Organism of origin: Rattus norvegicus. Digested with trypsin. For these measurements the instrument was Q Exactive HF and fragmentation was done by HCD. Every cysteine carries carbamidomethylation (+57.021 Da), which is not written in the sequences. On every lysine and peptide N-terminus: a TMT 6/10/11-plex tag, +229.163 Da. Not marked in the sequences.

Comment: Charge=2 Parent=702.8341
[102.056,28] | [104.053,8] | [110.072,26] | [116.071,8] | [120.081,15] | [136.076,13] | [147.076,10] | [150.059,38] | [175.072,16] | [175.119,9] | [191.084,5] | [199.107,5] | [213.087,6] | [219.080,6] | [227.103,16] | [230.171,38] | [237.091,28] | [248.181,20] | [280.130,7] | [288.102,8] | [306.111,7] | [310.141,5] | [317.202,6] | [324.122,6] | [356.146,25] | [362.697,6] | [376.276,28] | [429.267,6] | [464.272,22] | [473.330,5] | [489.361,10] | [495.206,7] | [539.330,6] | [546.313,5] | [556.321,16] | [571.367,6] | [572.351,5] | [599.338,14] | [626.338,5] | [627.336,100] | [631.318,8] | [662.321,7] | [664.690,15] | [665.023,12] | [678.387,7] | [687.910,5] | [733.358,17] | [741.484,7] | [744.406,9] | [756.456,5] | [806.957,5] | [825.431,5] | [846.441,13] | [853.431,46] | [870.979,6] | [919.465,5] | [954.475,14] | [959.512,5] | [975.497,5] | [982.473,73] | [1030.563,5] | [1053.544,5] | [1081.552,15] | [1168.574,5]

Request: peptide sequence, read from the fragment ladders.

Taking the precursor at m/z 702.8341 with its charge of 2+, we get a neutral mass of 1403.654 Da.

Starting from water plus a proton (19.018), the y series reads from the C-terminus:
y1 150.059: +131.041 = M
y2 237.091: +87.032 = S
y3 324.122: +87.031 = S
From: last y ion; to: whole peptide (MH+); difference: 1080.54 = a gap of unknown composition

b ladder as read from the N-terminus, with a proton (1.007) as the base:
b1 317.202: +316.195 = S with the terminal +229.16
b2 464.272: +147.070 = F
b3 627.336: +163.064 = Y
b5 853.431: +226.095 = perhaps E + P (order unknown)
b6 982.473: +129.042 = E
b7 1081.552: +99.079 = V
b8 1168.574: +87.022 = S
Whole peptide (MH+, less water) minus the last b ion: 218.08 = perhaps A + M(+15.99), or M + S (order unknown)

So far the sequence reads SFY[226.095 Da]EVSSM, with masses in place of the unread parts.

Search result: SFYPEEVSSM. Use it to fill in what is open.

- PE: calculated 226.095, observed 226.095
Total: 1403.648 Da calculated, 1403.654 Da from the precursor.

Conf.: very high
Assigned peaks:
150.059	y1
237.091	y2
324.122	y3
317.202	b1
464.272	b2
627.336	b3
853.431	b5
982.473	b6
1081.552	b7
1168.574	b8
219.080	y2-H2O
306.111	y3-H2O
599.338	a3
825.431	a5
954.475	a6
1053.544	a7
147.076	int(SS-CO)
175.072	int(SS)
199.107	int(PE-CO)
227.103	int(PE)
356.146	int(PEE)
102.056	imm. E
104.053	imm. M
120.081	imm. F
136.076	imm. Y
230.171	cleaved tag